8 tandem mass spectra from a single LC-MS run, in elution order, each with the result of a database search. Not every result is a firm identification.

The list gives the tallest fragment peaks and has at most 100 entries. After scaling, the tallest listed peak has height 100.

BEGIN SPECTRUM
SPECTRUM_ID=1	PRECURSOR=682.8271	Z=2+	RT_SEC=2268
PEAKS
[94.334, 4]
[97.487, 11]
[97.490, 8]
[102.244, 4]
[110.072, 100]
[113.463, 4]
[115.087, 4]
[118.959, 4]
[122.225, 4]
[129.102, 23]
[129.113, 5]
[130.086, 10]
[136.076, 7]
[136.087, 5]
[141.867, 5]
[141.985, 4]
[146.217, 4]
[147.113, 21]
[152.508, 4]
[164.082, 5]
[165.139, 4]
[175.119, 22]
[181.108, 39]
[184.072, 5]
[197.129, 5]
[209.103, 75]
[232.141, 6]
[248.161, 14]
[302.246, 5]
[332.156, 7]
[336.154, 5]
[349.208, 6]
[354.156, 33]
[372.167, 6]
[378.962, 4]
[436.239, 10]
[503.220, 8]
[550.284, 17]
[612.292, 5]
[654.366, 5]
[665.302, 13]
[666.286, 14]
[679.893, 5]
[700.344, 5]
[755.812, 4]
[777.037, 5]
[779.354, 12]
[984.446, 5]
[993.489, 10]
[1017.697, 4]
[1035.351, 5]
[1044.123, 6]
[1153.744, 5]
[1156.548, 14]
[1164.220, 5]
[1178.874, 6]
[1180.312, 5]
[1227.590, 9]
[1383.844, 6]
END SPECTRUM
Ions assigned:
y1 147.113
y2 248.161
y3 349.208
y4 436.239
y5 550.284
y7 779.354
y9 993.489
y10 1156.548
y11 1227.590
b2 209.103
b3 372.167
b6 700.344
y1-H2O 129.102
y1-NH3 130.086
b3-H2O 354.156
a2 181.108
int. AYT 336.154
imm. H 110.072
imm. Y 136.076
Peptide candidates: {"HAYTLNN(+0.98)NSTTK": 0.95}
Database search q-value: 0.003; Residues whose order the peaks leave open: T4-L5

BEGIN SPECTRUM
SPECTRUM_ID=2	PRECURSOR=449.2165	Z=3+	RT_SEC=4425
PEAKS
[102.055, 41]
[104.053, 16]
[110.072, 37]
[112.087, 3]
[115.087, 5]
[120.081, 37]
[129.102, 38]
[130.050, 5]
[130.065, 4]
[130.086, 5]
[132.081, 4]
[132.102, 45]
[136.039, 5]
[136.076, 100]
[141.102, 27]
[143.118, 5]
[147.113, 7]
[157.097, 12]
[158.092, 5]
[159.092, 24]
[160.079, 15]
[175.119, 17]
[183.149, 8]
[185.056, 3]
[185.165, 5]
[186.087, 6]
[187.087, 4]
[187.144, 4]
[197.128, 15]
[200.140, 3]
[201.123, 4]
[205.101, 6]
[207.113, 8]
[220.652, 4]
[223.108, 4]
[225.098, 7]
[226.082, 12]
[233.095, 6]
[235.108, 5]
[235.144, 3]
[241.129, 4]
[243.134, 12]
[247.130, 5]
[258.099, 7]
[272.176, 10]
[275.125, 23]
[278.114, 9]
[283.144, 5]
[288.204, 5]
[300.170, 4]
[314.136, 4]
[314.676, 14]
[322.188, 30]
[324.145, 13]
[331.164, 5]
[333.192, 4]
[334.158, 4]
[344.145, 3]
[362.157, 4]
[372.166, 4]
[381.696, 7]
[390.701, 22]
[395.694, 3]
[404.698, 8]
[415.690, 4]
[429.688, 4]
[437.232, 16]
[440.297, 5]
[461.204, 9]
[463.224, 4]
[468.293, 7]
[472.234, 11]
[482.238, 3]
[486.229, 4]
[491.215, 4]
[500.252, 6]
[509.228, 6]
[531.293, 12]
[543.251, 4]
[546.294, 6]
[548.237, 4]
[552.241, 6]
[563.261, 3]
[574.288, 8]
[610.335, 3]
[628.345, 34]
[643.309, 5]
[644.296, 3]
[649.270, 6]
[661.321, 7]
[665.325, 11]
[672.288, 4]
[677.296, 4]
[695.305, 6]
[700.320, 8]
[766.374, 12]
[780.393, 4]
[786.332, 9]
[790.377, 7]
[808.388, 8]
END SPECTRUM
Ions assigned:
y1 132.102
b2 300.170
b3 437.232
b4 574.288
b5 661.321
b5 2+ 331.164
b6 808.388
b6 2+ 404.698
b7 2+ 486.229
b8 2+ 543.251
y2-H2O 243.134
b5-H2O 643.309
b6-H2O 790.377
b6-H2O 2+ 395.694
a2 272.176
a4 546.294
a6 780.393
int. HHS-H2O 344.145
int. HHS 362.157
int. HSF 372.166
int. WHH 461.204
int. HHSF 509.228
int. WHHS 548.237
imm. E 102.055
imm. H 110.072
imm. F 120.081
imm. Y 136.076
imm. W 159.092
Peptide candidates: {"IWHHSFYNEL": 0.99}
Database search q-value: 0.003; Residues whose order the peaks leave open: I1-W2

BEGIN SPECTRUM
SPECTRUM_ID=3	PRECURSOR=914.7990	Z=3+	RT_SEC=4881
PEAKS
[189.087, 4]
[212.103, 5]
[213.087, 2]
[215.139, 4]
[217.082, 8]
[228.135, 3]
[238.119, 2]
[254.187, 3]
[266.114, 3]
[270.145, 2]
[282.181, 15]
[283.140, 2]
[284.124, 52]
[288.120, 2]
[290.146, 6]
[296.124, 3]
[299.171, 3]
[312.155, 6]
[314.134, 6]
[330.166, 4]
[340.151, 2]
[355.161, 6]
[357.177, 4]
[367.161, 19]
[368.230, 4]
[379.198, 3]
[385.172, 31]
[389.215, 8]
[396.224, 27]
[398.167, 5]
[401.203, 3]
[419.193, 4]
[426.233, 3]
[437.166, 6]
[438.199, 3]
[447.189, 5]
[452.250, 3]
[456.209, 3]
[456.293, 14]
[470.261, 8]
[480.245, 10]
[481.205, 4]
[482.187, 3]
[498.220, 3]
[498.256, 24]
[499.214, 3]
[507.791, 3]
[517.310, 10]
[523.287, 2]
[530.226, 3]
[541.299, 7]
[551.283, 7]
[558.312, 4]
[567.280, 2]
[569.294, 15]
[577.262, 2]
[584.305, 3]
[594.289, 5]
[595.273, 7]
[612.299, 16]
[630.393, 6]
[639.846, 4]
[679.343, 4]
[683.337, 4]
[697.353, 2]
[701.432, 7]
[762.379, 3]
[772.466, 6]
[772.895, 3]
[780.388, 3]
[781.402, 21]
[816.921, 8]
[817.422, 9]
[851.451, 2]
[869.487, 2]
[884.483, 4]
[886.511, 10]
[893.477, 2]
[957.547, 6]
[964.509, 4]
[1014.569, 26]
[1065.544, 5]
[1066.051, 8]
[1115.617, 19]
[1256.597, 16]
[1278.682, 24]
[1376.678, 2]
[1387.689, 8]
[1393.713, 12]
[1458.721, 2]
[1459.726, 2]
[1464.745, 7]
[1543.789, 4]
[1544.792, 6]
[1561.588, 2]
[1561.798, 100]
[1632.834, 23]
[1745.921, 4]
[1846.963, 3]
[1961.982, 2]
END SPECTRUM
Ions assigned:
y2 290.146
y3 389.215
y4 517.310
y5 630.393
y6 701.432
y7 772.466
y8 886.511
y9 957.547
y10 1014.569
y10 2+ 507.791
y11 1115.617
y11 2+ 558.312
y12 1278.682
y12 2+ 639.846
y13 1393.713
y13 2+ 697.353
y14 1464.745
y15 1561.798
y15 2+ 781.402
y16 1632.834
y16 2+ 816.921
y17 1745.921
y18 1846.963
y19 1961.982
y21 2+ 1065.544
b2 217.082
b3 314.134
b4 385.172
b5 498.256
b6 612.299
b8 780.388
y8-NH3 869.487
y13-NH3 1376.678
y15-H2O 1543.789
y15-NH3 2+ 772.895
b3-H2O 296.124
b4-H2O 367.161
b5-H2O 480.245
b6-H2O 594.289
b6-NH3 595.273
b8-H2O 762.379
a2 189.087
a4 357.177
a5 470.261
a6 584.305
int. NP 212.103
int. DP 213.087
int. TL 215.139
int. LN 228.135
int. PAL 282.181
int. NPA 283.140
int. DPA 284.124
int. ADT 288.120
int. ALN 299.171
int. DTL-H2O 312.155
int. DTL 330.166
int. APAD 355.161
int. PALN 396.224
int. NPAD 398.167
int. ADTL 401.203
int. DYTG 437.166
int. PADY 447.189
int. PADTLA 569.294
y16 2+ M+1 817.422
y21 2+ M+1 1066.051
y15-H2O M+1 1544.792
Peptide candidates: {"TDPALNPADTLAPADYTGANAALKVDR picked at isotope +1": 0.99}
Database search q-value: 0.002; Residues whose order the peaks leave open: T1-D2, P7-A8, D26-R27

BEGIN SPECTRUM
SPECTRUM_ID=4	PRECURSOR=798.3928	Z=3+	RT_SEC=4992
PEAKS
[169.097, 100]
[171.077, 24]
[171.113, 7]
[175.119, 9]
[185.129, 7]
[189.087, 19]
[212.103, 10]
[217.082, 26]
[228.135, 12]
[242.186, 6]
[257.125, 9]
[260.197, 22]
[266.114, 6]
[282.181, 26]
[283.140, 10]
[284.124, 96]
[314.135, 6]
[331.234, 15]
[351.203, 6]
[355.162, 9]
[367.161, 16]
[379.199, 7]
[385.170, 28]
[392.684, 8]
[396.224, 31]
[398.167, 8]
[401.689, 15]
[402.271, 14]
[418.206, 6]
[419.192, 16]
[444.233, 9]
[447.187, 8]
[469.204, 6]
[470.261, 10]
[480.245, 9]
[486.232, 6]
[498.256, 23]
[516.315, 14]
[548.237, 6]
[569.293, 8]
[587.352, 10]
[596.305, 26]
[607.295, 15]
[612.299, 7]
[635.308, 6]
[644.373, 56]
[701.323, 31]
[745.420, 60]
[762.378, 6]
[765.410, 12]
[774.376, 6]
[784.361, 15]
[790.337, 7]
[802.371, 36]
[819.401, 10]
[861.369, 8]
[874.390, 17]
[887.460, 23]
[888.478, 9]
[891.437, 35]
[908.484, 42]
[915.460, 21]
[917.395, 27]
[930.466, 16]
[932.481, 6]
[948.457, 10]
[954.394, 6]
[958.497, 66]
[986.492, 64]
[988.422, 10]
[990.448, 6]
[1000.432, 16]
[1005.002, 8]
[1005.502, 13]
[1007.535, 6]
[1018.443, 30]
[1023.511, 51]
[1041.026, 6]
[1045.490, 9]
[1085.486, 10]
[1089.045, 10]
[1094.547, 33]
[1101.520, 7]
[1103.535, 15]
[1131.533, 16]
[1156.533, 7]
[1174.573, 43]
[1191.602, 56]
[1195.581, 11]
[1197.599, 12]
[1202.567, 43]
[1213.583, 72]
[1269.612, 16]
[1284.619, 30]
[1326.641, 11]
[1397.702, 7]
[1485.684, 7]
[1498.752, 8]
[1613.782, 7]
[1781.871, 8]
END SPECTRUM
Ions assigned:
y2 260.197
y3 331.234
y4 402.271
y5 516.315
y6 587.352
y7 644.373
y8 745.420
y9 908.484
y10 1023.511
y11 1094.547
y12 1191.602
y12 2+ 596.305
y16 1613.782
y18 1781.871
y18 2+ 891.437
y19 2+ 948.457
y20 2+ 1005.002
y22 2+ 1089.045
b2 217.082
b3 314.135
b4 385.170
b5 498.256
b6 612.299
b9 917.395
b10 1018.443
b11 1131.533
b12 1202.567
b15 1485.684
y2-H2O 242.186
y10-H2O 1005.502
y12-NH3 1174.573
b4-H2O 367.161
b5-H2O 480.245
b8-H2O 762.378
b10-H2O 1000.432
a2 189.087
a5 470.261
a10 990.448
a11 1103.535
int. PA 169.097
int. AL 185.129
int. NP 212.103
int. LN 228.135
int. ANA 257.125
int. PAL 282.181
int. NPA 283.140
int. DPA 284.124
int. APAD 355.162
int. PALN 396.224
int. PADY 447.187
int. PADYT 548.237
Peptide candidates: {"TDPALNPADTLAPADYTGANAALK and a sodium ion in place of a proton (+21.982 Da), position not fixed by the fragments": 0.90}

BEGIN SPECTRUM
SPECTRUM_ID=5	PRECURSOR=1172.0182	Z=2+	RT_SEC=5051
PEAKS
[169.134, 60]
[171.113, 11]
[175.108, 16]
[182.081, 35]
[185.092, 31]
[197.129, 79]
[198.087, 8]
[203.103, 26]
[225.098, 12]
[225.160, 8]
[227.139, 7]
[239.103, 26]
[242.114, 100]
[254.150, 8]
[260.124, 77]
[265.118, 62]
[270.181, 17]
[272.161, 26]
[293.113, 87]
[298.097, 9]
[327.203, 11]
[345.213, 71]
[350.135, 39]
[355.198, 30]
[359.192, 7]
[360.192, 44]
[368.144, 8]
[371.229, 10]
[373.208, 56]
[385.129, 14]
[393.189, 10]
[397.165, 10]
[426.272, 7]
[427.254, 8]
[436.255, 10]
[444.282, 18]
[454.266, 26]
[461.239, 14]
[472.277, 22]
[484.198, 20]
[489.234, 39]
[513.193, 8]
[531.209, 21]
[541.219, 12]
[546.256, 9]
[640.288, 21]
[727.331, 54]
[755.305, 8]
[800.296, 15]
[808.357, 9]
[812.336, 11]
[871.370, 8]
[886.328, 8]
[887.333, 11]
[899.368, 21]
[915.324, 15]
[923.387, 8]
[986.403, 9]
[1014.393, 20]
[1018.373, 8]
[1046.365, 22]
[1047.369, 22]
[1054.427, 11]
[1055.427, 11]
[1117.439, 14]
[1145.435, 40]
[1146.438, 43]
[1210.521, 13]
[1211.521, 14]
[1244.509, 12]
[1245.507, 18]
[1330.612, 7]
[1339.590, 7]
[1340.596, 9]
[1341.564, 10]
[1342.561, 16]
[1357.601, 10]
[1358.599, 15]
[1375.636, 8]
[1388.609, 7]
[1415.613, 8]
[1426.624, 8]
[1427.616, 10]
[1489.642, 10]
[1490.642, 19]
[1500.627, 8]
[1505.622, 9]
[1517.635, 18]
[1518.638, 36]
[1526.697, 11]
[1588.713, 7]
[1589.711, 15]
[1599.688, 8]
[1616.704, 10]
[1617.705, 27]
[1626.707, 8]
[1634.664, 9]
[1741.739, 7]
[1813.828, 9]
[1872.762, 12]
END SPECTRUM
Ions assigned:
y1 182.081
y2 239.103
y3 368.144
y4 531.209
y6 727.331
b2 203.103
b3 260.124
b4 373.208
b5 472.277
b15 1517.635
b16 1616.704
y3-H2O 350.135
y4-H2O 513.193
b2-H2O 185.092
b3-H2O 242.114
b4-H2O 355.198
b5-H2O 454.266
a2 175.108
a4 345.213
a5 444.282
a15 1489.642
a16 1588.713
int. TGL-H2O 254.150
int. GLV 270.181
int. TGL 272.161
int. PVY 360.192
int. TGLV 371.229
int. PVYE 489.234
int. PVYEG 546.256
a15 M+1 1490.642
Peptide candidates: {"TTGLVC(+57.02)DSGDGVSHMVPVYEGY": 0.90}
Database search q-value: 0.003; Residues whose order the peaks leave open: C6-M15, P17-V18

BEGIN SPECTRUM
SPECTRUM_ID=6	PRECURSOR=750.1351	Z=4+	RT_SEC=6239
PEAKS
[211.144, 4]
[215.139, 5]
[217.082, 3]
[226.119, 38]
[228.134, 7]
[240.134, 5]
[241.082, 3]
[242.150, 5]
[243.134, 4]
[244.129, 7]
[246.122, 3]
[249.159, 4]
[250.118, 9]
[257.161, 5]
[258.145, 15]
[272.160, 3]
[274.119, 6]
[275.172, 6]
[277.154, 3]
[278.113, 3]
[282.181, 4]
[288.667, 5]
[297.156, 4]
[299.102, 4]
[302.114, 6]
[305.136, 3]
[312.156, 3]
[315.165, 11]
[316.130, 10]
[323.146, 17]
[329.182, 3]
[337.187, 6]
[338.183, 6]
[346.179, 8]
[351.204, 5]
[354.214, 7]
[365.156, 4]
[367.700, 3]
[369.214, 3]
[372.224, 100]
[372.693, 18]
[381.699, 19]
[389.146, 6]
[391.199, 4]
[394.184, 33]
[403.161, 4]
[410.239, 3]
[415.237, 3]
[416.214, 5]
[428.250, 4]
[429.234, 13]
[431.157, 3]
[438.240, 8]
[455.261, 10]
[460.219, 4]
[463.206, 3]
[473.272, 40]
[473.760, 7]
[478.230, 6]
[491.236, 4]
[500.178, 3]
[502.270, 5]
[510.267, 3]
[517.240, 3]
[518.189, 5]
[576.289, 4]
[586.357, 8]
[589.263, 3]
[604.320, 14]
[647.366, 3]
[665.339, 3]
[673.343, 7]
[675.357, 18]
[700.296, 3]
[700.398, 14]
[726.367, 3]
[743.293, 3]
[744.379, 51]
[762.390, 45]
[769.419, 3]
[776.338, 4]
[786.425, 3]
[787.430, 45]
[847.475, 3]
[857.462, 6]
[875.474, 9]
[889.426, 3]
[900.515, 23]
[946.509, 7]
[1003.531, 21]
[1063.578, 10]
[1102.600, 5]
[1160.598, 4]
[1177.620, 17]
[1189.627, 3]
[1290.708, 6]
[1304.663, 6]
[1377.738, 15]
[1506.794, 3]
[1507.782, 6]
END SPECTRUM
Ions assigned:
y2 275.172
y3 372.224
y4 473.272
y5 586.357
y6 700.398
y7 787.430
y8 900.515
y9 1063.578
y10 1177.620
y11 1290.708
y12 1377.738
y13 1506.794
b3 323.146
b4 394.184
b5 491.236
b5 2+ 246.122
b6 604.320
b7 675.357
b7 2+ 338.183
b8 762.390
b8 2+ 381.699
b9 875.474
b9 2+ 438.240
b10 946.509
b10 2+ 473.760
b11 1003.531
b11 2+ 502.270
b12 1102.600
b13 1189.627
b14 1304.663
y2-H2O 257.161
y2-NH3 258.145
y3-H2O 354.214
y4-H2O 455.261
y4-H2O 2+ 228.134
y7-H2O 769.419
y10-NH3 1160.598
b3-H2O 305.136
b8-H2O 744.379
b8-H2O 2+ 372.693
b9-H2O 857.462
b9-H2O 2+ 429.234
a7 647.366
a9 847.475
int. PL 211.144
int. IT 215.139
int. ES 217.082
int. PQ 226.119
int. LAG 242.150
int. GVS 244.129
int. YL-CO 249.159
int. NY-CO 250.118
int. LAS 272.160
int. DW-CO 274.119
int. YL 277.154
int. NY 278.113
int. APL 282.181
int. QAP 297.156
int. DW 302.114
int. SLN 315.165
int. WE 316.130
int. NIT 329.182
int. PLAS 369.214
int. SDW 389.146
int. LNY 391.199
int. WES 403.161
int. QAPL 410.239
int. SNIT 416.214
int. LSNI 428.250
int. DWE 431.157
int. SLNY 478.230
int. SDWE 518.189
Peptide candidates: {"GHQAPLASLAGVSDWESLNYLSNITPQK picked at isotope +1": 0.99}
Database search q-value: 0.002; Residues whose order the peaks leave open: G1-Q3, Q27-K28

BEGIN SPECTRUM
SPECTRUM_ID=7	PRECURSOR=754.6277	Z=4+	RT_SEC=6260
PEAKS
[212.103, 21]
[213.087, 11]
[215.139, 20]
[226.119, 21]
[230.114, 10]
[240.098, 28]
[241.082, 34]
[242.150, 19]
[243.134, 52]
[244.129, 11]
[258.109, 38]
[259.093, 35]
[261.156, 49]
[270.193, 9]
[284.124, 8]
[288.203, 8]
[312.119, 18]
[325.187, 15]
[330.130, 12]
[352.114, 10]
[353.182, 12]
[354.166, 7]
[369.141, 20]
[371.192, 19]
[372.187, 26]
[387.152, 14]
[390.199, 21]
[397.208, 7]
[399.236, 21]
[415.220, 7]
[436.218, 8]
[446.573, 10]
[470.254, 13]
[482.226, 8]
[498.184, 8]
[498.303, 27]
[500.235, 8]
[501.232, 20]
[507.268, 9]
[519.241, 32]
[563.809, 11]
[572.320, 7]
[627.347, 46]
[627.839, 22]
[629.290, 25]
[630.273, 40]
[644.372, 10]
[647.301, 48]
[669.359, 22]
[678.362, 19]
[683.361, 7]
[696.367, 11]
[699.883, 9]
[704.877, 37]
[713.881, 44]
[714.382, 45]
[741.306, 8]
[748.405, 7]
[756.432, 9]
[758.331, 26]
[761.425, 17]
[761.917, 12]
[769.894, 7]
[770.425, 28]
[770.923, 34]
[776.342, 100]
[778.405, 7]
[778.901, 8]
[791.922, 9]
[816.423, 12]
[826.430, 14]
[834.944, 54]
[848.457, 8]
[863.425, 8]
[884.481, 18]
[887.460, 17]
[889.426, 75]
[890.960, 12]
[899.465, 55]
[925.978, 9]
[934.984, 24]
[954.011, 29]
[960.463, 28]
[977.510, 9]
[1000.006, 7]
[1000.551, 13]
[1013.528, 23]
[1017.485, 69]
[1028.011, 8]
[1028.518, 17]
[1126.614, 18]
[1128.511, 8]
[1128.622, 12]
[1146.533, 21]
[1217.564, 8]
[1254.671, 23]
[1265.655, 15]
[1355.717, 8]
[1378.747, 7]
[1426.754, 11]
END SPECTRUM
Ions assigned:
y2 261.156
y3 390.199
y4 519.241
y5 647.301
y6 776.342
y7 889.426
y8 960.463
b2 270.193
b3 399.236
y2-NH3 244.129
y3-H2O 372.187
y4-H2O 501.232
y5-H2O 629.290
y5-NH3 630.273
y6-H2O 758.331
int. EEA-H2O 312.119
int. EEA 330.130
int. LEQ-H2O 353.182
int. EQE-H2O 369.141
int. LEQ 371.192
int. EQE 387.152
int. LEQE 500.235
Peptide candidates: {"RLELEKEELQ(+0.98)AALEEAEAALEQEENK picked at isotope +2": 0.70, "RLELEKEELQAALEEAEAALEQEENK picked at isotope +3": 0.15}
The 1 Da shift has two readings: isotope or deamidation.

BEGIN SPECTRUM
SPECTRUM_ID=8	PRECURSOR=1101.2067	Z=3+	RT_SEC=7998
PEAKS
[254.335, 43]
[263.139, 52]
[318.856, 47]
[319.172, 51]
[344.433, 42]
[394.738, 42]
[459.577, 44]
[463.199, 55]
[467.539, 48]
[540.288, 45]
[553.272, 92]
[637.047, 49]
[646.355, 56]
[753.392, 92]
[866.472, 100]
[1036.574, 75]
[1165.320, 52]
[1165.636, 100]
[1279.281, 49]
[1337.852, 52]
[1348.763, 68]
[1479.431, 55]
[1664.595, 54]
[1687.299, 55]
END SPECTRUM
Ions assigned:
y3 319.172
y5 553.272
y7 753.392
y8 866.472
y10 1036.574
y13 1348.763
int. PAMY 463.199
Peptide candidates: {"MTQIM(+15.99)FETFSC(+57.02)PAMYVAIQAVLSLYASGR": 0.30, "MTQIMFETFSC(+57.02)PAM(+15.99)YVAIQAVLSLYASGR": 0.20, "M(+15.99)TQIMFETFSC(+57.02)PAMYVAIQAVLSLYASGR": 0.05}
The site of the modification is ambiguous.

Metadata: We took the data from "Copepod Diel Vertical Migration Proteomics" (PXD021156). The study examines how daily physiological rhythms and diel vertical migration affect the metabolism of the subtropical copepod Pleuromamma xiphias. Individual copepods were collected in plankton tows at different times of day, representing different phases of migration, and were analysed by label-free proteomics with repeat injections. The sample: organism: Pleuromamma xiphias; material: whole body (single copepod); setting: open ocean, subtropical Atlantic, plankton tow. Proteins were subjected to digestion with trypsin. Tandem mass spectra were obtained on Q Exactive by means of HCD fragmentation.